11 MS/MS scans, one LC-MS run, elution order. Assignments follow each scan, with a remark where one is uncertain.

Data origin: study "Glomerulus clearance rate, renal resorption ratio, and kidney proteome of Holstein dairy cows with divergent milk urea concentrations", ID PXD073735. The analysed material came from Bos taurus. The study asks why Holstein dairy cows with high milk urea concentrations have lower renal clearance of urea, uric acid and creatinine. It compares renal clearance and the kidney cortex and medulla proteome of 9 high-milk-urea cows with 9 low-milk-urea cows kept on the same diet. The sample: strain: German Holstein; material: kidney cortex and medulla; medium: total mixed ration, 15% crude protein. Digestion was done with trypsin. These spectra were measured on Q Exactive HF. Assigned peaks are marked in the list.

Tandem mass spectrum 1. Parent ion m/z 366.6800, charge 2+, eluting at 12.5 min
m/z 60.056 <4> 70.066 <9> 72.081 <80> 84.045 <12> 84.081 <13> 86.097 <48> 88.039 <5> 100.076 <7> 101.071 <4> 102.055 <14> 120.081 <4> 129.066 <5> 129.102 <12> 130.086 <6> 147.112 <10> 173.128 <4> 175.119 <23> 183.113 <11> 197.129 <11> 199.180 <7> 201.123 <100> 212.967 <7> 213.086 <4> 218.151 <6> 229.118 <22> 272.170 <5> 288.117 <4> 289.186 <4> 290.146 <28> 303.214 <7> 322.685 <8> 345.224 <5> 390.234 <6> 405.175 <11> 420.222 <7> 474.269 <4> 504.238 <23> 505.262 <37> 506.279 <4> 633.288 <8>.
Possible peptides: unknown

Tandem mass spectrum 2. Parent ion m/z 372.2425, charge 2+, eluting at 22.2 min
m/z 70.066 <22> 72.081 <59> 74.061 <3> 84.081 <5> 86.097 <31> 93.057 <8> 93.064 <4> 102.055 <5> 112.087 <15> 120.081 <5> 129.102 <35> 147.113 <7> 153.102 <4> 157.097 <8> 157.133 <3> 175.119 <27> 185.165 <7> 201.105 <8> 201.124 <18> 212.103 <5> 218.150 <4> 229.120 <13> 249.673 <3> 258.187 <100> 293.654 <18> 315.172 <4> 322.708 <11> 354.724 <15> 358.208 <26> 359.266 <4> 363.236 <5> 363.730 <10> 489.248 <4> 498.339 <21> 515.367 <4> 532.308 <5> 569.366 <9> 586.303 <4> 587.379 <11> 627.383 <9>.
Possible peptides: not identified

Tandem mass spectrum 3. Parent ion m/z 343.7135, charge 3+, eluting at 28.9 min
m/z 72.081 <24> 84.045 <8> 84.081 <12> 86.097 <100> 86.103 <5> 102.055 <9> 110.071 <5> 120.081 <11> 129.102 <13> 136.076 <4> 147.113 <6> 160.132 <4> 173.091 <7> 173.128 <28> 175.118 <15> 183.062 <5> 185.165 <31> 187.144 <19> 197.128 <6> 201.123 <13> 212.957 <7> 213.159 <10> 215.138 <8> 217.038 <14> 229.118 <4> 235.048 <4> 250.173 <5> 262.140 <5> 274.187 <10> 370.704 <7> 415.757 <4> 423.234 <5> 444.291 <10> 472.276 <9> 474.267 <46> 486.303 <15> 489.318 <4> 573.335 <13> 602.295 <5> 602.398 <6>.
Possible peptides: not identified

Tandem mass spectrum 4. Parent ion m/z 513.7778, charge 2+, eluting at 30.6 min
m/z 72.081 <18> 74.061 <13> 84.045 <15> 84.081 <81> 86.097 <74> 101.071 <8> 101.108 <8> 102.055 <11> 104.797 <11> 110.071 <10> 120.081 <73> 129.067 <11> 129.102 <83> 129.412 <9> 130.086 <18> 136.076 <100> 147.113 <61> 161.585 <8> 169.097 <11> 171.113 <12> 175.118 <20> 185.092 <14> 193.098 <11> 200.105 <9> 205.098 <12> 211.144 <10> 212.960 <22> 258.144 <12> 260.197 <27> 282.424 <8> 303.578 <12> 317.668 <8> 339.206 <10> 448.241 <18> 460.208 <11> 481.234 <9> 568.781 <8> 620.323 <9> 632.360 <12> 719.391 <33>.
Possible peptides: none found

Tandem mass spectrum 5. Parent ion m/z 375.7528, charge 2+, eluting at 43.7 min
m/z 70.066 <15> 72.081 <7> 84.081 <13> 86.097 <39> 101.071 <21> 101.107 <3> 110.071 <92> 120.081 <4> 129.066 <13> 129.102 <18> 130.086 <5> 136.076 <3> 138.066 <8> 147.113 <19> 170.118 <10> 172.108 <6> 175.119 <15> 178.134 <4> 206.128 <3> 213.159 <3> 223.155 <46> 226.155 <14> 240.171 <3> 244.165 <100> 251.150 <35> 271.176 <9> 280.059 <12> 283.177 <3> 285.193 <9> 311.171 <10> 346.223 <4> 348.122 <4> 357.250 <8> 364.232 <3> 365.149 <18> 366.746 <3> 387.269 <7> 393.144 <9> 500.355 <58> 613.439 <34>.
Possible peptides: no confident match

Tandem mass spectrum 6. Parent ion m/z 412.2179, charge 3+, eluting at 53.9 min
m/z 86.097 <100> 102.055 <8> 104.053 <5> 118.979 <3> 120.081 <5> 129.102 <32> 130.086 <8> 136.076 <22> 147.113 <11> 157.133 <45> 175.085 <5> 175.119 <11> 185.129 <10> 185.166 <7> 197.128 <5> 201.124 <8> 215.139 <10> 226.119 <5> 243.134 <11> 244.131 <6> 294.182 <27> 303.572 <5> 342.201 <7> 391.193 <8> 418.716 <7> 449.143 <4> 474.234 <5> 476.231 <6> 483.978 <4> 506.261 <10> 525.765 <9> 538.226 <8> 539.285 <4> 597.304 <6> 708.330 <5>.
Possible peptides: not identified

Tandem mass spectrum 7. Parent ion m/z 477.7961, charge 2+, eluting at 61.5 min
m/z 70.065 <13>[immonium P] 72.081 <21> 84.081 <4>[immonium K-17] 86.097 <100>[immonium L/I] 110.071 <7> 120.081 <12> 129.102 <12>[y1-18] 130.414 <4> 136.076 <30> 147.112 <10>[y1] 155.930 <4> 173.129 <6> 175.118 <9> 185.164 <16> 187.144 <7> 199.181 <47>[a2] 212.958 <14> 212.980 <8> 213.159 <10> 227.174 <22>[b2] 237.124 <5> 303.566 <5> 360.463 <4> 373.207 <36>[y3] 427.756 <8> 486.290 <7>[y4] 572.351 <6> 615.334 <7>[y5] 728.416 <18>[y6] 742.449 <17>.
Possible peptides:
* LLLEIPEK | fairly high
Calculated mass: 953.5797 Da
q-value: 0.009
Source protein: Conserved oligomeric Golgi complex subunit 1 (COG1, E1BK29)

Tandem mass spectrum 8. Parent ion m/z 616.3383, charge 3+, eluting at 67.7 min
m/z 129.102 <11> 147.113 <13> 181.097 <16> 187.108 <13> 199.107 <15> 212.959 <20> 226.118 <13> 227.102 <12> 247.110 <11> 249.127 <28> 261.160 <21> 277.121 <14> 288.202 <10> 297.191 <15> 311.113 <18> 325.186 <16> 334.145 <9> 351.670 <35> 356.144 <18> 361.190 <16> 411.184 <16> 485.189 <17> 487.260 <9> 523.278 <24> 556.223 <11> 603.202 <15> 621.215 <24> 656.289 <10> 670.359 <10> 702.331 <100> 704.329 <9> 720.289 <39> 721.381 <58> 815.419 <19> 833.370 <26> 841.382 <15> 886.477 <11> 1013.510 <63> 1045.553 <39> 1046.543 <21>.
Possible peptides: no reliable match

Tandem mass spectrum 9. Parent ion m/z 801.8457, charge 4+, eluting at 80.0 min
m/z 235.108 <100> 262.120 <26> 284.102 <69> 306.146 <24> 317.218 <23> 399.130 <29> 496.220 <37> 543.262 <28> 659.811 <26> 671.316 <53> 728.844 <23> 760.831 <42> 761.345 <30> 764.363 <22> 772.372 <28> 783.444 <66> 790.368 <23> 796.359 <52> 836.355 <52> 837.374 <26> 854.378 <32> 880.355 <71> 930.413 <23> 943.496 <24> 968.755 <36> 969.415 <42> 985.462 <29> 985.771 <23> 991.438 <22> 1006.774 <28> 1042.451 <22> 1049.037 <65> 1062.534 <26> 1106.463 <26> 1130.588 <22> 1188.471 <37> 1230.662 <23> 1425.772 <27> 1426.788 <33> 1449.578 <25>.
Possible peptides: no peptide assigned

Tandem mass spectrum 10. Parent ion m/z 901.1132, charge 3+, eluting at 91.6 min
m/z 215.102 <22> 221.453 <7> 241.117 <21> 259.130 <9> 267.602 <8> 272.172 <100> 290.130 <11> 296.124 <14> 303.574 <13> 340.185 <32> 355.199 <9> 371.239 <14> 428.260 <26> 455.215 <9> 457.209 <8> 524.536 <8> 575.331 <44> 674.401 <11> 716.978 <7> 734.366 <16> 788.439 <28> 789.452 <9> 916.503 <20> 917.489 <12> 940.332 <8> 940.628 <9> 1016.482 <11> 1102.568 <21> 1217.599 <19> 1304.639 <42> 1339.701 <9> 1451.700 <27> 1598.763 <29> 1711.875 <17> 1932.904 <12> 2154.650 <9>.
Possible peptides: unidentified

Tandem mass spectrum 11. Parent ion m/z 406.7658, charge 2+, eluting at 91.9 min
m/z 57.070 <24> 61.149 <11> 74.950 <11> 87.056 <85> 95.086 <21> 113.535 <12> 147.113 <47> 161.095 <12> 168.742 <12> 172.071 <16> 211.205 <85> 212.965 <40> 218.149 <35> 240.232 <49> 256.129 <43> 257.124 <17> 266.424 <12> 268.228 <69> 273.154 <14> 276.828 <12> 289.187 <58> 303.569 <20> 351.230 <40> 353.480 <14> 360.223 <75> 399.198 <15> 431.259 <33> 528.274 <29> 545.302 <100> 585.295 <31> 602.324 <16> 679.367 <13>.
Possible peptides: unassigned